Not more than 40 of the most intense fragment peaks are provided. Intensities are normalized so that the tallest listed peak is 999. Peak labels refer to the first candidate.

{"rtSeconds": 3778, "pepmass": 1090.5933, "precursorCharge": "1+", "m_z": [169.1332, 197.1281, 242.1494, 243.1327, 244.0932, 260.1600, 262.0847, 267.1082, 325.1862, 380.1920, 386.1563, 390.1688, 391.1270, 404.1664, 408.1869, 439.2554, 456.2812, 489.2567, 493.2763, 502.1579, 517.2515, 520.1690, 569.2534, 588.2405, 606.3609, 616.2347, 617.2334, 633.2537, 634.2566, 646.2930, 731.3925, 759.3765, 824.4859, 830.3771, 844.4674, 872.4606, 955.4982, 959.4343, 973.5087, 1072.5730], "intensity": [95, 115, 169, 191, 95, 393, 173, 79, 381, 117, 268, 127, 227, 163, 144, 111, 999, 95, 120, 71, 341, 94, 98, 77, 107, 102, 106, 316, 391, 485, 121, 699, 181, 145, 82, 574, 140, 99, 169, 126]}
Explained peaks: 824.4859 (y7) | 267.1082 (b2 +HE) | 404.1664 (b3 +H) | 517.2515 (b4 +I) | 646.2930 (b5 +E) | 759.3765 (b6 +I) | 872.4606 (b7 +L) | 973.5087 (b8 +T) | 955.4982 (b8-H2O) | 489.2567 (a4) | 844.4674 (a7) | 1072.5730 (p-H2O) | 380.1920 (internal EHI) | 493.2763 (internal HIEI)
Call: HEHIEILTV, 99%
Elemental formula: C49H79N13O15
Monoisotopic mass: 1089.5819 Da
Error: +3.8 ppm
Explained intensity: 39%
Backbone bonds with an ion: 7 of 8
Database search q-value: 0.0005
Source protein: Malignant T-cell-amplified sequence 1 (MCTS1, Q9ULC4)
Location: 56-64
Species: Homo sapiens
Order taken from the database: H1-E2

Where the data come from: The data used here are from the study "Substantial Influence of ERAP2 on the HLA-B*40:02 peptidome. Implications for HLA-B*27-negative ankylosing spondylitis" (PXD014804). The sample is from Homo sapiens. Experimental condition: strain: HMy2.C1R transfected with HLA-B*40:02; material: B lymphoblastoid cells; extract: HLA class I-bound peptides (W6/32 immunoaffinity, acid elution). Digestion enzyme: none used. Instrument = Q Exactive; fragmentation = HCD.